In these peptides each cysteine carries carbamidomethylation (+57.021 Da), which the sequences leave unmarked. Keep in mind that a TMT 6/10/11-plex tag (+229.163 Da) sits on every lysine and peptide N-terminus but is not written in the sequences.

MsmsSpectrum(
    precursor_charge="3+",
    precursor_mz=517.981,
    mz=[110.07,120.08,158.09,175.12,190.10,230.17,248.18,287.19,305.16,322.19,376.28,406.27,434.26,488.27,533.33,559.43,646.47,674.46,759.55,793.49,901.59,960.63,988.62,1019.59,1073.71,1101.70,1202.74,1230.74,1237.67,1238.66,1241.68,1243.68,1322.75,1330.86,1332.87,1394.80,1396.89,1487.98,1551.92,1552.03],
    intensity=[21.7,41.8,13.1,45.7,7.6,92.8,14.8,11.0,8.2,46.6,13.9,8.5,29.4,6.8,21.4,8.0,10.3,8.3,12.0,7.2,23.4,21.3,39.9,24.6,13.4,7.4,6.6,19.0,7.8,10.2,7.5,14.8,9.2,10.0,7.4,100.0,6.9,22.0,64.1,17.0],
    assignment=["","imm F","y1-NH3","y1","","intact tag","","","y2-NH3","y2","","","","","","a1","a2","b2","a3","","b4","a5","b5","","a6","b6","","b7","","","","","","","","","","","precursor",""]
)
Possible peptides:
1. KSLNSIEFR | 99%
Mods: only the fixed ones
Elemental formula: C64[13C]8H120N16[15N]2O19
Calculated monoisotopic mass: 1550.9186 Da
Explained intensity: 55%
Bonds covered: 6 of 8
Protein match: DNA-dependent protein kinase catalytic subunit (PRKDC, P78527)
Protein positions: 71-79
Taxon: Homo sapiens
Stretches of unproven order: K1-S2, L3-N4

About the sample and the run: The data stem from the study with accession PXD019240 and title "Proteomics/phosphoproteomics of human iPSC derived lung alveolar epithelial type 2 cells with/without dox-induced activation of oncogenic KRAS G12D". The biological material was derived from Homo sapiens. Sample conditions: strain: iPSC line with NKX2-1 GFP and SFTPC tdTomato reporters; material: iPSC-derived alveolar epithelial type 2 cells; genotype: doxycycline-inducible KRAS G12D in AAVS1; extract: whole proteome; tmt mix: doxycycline vs vehicle. The digesting enzyme was trypsin. Note that the instrument was Q Exactive HF-X. Peaks come from MaxQuant's processed lists, in which most multiply charged fragments are given as 1+.